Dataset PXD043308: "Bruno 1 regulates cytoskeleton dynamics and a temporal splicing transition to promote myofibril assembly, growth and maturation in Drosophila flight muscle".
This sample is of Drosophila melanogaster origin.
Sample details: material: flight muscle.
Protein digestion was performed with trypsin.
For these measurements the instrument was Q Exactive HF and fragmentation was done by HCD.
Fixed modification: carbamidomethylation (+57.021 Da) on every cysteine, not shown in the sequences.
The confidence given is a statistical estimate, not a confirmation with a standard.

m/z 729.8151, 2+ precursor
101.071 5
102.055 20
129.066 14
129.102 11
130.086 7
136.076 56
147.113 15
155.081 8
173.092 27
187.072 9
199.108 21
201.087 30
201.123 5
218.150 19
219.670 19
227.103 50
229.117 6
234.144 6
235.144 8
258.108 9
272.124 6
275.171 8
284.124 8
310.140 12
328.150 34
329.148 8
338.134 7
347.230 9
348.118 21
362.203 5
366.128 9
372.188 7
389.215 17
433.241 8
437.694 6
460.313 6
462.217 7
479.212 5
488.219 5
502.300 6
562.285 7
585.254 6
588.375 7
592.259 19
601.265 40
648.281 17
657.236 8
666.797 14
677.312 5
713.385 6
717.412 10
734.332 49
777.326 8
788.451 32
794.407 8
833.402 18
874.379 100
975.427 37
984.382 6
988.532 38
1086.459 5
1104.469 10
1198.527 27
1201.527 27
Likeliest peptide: AGEPETPEGEEDAK, probability 0.99
Modifications: none
Mass error: -0.1 ppm
Precursor neutral mass: 1457.616 Da
Order not fixed by the main ion series: A1-G2, G9-E10, E11-D12
Assigned peaks: 101.071 (a2), 102.055 (imm. E), 129.066 (b2), 129.102 (y1-18), 130.086 (y1-17), 147.113 (y1), 201.123 (y2-17), 218.150 (y2), 258.108 (b3), 284.124 (int. GEP), 310.140 (int. PET-18), 328.150 (int. PET), 437.694 (y8^2+), 462.217 (y4), 479.212 (y9-18^2+), 488.219 (y9^2+), 585.254 (b6), 592.259 (y11-18^2+), 601.265 (y11^2+), 648.281 (y6), 657.236 (int. PEGEED), 777.326 (y7), 874.379 (y8), 975.427 (y9), 1086.459 (y10-18), 1104.469 (y10), 1201.527 (y11)